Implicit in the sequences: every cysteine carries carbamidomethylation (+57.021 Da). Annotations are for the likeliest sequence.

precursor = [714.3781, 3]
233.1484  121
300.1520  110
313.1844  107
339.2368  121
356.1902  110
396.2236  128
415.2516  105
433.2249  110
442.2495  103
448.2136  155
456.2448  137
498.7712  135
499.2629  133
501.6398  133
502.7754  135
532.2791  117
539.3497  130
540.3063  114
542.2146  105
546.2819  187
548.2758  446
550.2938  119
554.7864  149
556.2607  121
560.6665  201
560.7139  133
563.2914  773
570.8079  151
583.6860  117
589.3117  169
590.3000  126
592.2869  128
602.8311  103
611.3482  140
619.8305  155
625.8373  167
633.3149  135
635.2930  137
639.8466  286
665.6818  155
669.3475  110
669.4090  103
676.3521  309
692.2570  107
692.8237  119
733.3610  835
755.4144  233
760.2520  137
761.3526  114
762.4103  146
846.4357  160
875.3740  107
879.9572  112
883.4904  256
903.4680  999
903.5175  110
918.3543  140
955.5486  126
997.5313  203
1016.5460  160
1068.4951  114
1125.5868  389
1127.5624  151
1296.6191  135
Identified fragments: 548.2758 (y4), 676.3521 (y6), 733.3610 (y7), 846.4357 (y8), 903.4680 (y9), 1016.5460 (y10), 883.4904 (b10), 997.5313 (b11), 1125.5868 (b12), 433.2249 (y3-H2O), 1127.5624 (y11-NH3), 356.1902 (NQI internal)
Sequence: LPGVTVTSAGNQIGLGGAPEFR
Posterior probability: 90%
PTMs: none | Elemental formula: C94H153N27O30 | Theoretical neutral mass: 2140.1277 Da | Error: -7.1 ppm | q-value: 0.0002 | From protein: TonB-dependent outer membrane receptor (CCNA_01034, A0A0H3C8G9) | Observed mass: 2140.112 Da

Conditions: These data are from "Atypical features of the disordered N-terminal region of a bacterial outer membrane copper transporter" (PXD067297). The biological material was derived from Caulobacter vibrioides NA1000. The sample: strain: NA1000; medium: PYE. Protease: trypsin. Measured on timsTOF Pro.